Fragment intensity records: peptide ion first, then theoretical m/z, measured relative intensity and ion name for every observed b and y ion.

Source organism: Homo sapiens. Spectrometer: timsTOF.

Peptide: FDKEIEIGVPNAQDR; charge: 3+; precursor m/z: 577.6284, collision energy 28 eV
350.672 13 y6++
438.229 43 b7++
603.284 39 y5
700.337 100 y6
762.367 39 b6
875.451 37 b7
932.472 39 b8

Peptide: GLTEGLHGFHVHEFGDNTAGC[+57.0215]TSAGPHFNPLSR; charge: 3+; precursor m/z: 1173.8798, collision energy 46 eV
262.151 45 y2
472.288 58 y4
512.770 59 y9++
571.309 34 b6
586.331 41 y5
591.804 61 y11++
707.847 59 b13++
708.367 61 b7
733.399 23 y6
750.854 53 y14++
765.389 34 b8
781.381 36 b14++
786.373 96 y15++
867.405 89 b16++
893.918 56 y17++
912.457 54 b9
924.427 33 b17++
951.432 32 y18++
967.511 17 y8
974.950 60 b18++
979.942 59 y19++
1010.469 32 b19++
1024.532 21 y9
1038.980 23 b20++
1049.516 40 b10
1053.477 60 y20++
1118.995 57 b21++
1148.585 31 b11
1169.519 57 b22++
1182.601 100 y11
1186.527 57 y22++
1213.035 29 b23++
1236.062 48 y23++
1277.064 34 b25++
1283.649 45 y12
1285.644 32 b12
1443.680 15 y13
1524.676 65 b29++
1561.755 42 b14
1571.738 36 y15

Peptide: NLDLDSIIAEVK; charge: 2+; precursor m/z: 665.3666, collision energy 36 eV
228.134 42 b2
343.161 41 b3
375.224 7 y3
446.261 79 y4
456.245 64 b4
559.345 60 y5
658.304 20 b6
672.429 24 y6
759.461 36 y7
771.388 45 b7
874.488 42 y8
987.572 74 y9
1102.599 100 y10

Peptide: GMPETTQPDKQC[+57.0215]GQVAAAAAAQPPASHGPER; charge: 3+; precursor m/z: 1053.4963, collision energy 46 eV
401.214 59 y3
864.888 59 b16++
935.925 51 b18++
947.469 100 y9
1075.528 78 y10
1101.545 38 y22++
1106.510 92 b22++
1146.565 79 y11
1155.036 9 b23++
1217.602 42 y12
1359.676 46 y14